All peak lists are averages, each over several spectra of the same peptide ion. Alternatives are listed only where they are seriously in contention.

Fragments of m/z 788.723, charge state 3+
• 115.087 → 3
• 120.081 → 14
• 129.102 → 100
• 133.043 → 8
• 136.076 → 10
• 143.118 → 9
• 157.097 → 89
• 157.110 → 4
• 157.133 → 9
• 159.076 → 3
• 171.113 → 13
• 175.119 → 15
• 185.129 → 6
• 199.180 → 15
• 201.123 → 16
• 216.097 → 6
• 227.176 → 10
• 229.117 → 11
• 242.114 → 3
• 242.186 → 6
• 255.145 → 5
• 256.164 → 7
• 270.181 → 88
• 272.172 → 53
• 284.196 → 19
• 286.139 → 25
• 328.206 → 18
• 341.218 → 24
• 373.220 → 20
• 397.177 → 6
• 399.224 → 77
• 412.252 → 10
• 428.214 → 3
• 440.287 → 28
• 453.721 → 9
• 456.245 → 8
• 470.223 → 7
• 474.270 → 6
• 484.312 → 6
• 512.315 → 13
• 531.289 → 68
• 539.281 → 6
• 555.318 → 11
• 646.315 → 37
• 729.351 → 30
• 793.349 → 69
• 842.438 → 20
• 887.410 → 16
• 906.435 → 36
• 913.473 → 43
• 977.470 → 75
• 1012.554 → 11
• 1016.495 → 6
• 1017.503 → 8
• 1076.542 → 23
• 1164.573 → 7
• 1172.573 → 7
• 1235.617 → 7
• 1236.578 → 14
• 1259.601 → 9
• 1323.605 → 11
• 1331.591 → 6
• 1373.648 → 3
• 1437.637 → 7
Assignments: 175.119 (y1), 272.172 (y2), 373.220 (y3), 474.270 (y4), 531.289 (y5), 646.315 (y6), 793.349 (y7), 397.177 (y7^2), 906.435 (y8), 453.721 (y8^2), 977.470 (y9), 1076.542 (y10), 1236.578 (y11), 1323.605 (y12), 1437.637 (y13), 157.097 (b1), 270.181 (b2), 440.287 (b4), 555.318 (b5), 157.110 (y1-H2O), 255.145 (y2-NH3), 729.351 (y7-CH4SO), 842.438 (y8-CH4SO), 913.473 (y9-CH4SO), 1012.554 (y10-CH4SO), 1172.573 (y11-CH4SO), 1259.601 (y12-CH4SO), 1373.648 (y13-CH4SO), 129.102 (a1), 242.186 (a2), 143.118 (internal IG-CO), 157.133 (internal AI-CO), 159.076 (internal GT), 171.113 (internal IG), 185.129 (internal AI), 201.123 (internal ID-CO), 216.097 (internal TN), 229.117 (internal ID), 284.196 (internal IGI), 286.139 (internal GID), 399.224 (internal IGID), 133.043 (immonium C(cam))
Assignment: (carb)-IIGIDLGTTNSC(cam)VAIM(ox)DGTTPR
How sure: 99%
PTMs: carbamylation on the N-terminus, carbamidomethylation on C12 and oxidation on M16; Molecular formula: C97H166N28O36S2; Share of listed intensity explained: 84%; Cleavages seen: 17 of 21; Taxon: Escherichia coli; Stretches of unproven order: G3-I4, L6-T9

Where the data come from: The biological source of the sample is Escherichia coli. Tandem mass spectra were obtained by HCD.